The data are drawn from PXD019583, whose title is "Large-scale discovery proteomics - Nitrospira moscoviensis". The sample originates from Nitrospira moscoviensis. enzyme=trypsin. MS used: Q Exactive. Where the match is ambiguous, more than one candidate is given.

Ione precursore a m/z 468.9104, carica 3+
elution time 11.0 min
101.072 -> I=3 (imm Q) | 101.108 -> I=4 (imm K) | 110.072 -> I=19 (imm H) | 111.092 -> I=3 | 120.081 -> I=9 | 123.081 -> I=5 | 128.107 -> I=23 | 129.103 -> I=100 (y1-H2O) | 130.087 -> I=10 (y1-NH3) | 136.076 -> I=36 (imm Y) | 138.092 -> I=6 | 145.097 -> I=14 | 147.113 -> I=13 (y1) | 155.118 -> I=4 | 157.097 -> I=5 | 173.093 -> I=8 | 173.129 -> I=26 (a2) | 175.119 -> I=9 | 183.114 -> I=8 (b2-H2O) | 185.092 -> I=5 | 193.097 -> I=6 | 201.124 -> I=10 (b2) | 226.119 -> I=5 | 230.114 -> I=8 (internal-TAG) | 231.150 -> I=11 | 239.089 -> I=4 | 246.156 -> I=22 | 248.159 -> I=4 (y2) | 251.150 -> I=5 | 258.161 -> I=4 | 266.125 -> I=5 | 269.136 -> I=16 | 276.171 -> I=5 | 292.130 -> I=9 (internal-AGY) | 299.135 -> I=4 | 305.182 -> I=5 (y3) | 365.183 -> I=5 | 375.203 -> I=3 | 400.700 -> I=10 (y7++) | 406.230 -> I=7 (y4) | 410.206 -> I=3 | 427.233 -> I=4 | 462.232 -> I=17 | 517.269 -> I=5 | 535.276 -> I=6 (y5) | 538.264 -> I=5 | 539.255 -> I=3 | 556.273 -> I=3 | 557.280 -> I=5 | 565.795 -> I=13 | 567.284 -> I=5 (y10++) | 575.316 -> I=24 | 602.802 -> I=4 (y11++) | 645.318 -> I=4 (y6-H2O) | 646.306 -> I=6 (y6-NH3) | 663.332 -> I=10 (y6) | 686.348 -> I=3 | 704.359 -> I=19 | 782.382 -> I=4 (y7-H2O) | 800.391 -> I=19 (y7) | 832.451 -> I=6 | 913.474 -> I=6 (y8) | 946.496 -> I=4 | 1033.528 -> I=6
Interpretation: VTAGYLHQETGTK - 0.99
PTMs: none
Theoretical neutral mass: 1403.7045 Da
Precursor mass error: +3.5 ppm
Measured neutral mass: 1403.709 Da
Probable second peptide in the scan: KFPSNKELSEAR, charge 3, m/z 469.25; its peaks: 175.119 [y1]; 246.156 [y2]; 276.171 [b2]; 462.232 [y4]; 575.316 [y5]; 704.359 [y6]; 832.451 [y7]; 946.496 [y8]; 1033.528 [y9]